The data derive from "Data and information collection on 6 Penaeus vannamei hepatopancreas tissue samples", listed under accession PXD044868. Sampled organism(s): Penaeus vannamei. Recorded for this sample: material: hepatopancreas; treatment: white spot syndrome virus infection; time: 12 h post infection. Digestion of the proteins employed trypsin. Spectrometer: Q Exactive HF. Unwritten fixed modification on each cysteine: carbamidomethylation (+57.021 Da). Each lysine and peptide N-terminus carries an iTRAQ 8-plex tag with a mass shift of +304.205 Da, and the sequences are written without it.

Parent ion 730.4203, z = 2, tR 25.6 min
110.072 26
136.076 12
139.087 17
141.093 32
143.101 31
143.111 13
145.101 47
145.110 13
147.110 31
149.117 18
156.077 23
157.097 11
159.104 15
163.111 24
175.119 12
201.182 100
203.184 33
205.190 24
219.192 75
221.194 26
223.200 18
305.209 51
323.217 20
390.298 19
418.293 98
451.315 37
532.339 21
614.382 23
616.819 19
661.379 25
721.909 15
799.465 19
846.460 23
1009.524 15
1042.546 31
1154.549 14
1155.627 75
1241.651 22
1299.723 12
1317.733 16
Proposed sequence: INEGQYK
ID confidence: 0.95
Mods: only the fixed ones | Molecular formula: C51[13C]14H106N16[15N]2O19 | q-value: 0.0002 | Source protein: Large ribosomal subunit protein eL14 (C7M84_017296, A0A423SKL5) | Protein positions: 44-50 | Termini: one end was not made by the enzyme | Stretches of unproven order: G4-Q5
Fragment assignments: b1 at 418.293 | y1 at 451.315 | y6 at 1042.546 | b3 at 661.379 | y2 at 614.382 | b5 at 846.460 | b2 at 532.339 | a1 at 390.298 | y4 at 799.465 | p-NH3^2+ at 721.909 | b6 at 1009.524 | immonium Y at 136.076